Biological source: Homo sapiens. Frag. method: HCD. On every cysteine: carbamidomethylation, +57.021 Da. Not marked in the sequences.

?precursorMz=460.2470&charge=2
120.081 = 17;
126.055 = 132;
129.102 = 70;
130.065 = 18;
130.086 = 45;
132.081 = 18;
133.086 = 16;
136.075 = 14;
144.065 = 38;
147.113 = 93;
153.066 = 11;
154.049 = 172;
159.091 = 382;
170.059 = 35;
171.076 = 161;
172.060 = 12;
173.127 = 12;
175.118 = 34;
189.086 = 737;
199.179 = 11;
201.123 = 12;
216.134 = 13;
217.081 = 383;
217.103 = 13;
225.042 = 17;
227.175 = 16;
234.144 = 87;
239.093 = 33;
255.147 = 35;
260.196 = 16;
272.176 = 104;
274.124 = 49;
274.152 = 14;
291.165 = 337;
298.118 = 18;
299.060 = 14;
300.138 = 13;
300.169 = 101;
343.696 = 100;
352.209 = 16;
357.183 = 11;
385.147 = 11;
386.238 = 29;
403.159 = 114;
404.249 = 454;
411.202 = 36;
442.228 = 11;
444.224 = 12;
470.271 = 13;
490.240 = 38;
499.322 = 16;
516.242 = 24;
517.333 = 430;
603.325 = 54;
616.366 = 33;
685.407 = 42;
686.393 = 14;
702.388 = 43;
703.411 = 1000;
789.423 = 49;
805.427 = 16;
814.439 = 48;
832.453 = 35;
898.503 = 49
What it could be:
#1 SEWLLGSK, probability 0.99
Monoisotopic mass: 918.4811 Da | Precursor mass error: -1.8 ppm | Backbone bonds with an ion: 7 of 7 | Precursor neutral mass: 918.479 Da
Explained peaks:
129.102: y1-H2O
130.086: y1-NH3
147.113: y1
159.091: imm(W)
189.086: a2
199.179: internal-LL-CO
216.134: y2-H2O
217.081: b2
227.175: internal-LL
234.144: y2
272.176: internal-WL-CO
291.165: y3
300.169: internal-WL
343.696: y6-NH3^2
352.209: y6^2
385.147: b3-H2O
386.238: y4-H2O
403.159: b3
404.249: y4
470.271: internal-WLLG
499.322: y5-H2O
516.242: b4
517.333: y5
685.407: y6-H2O
703.411: y6
814.439: y7-H2O
832.453: y7